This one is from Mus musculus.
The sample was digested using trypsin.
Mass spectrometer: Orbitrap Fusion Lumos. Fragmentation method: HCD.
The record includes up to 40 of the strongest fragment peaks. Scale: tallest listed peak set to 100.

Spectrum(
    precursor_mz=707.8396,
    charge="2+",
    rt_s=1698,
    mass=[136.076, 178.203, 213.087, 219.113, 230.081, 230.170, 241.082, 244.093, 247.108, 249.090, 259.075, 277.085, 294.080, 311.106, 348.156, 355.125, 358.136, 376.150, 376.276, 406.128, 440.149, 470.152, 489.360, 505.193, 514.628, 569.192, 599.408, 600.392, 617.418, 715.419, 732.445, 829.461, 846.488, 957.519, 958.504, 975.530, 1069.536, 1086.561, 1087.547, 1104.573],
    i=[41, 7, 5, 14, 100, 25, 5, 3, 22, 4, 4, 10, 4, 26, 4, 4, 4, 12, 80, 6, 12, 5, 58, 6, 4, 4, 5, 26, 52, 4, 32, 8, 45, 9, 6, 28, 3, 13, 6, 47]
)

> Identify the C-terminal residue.
Lysine, symbol K.

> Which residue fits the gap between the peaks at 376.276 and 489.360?
gap=113.084; residue=leucine or isoleucine (L/I); residue mass=113.084

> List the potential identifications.
YM(+15.99)EENDQLK(+229.16) (high, 99%)

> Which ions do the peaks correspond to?
y1+ = 376.276, y2+ = 489.360, y3+ = 617.418, y4+ = 732.445, y5+ = 846.488, y6+ = 975.530, y7+ = 1104.573, b2+ = 311.106, b3+ = 440.149, b4+ = 569.192, y3-H2O+ = 599.408, y3-NH3+ = 600.392, y4-NH3+ = 715.419, y5-NH3+ = 829.461, y6-H2O+ = 957.519, y6-NH3+ = 958.504, y7-H2O+ = 1086.561, y7-NH3+ = 1087.547, b2-CH4SO+ = 247.108, b3-CH4SO+ = 376.150, b4-CH4SO+ = 505.193, int EN = 244.093, int M(+15.99)E-CO = 249.090, int M(+15.99)E-H2O = 259.075, int M(+15.99)E = 277.085, int NDQ = 358.136, int M(+15.99)EE = 406.128, immonium Y = 136.076, cleaved tag = 230.170

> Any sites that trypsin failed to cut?
No missed cleavages.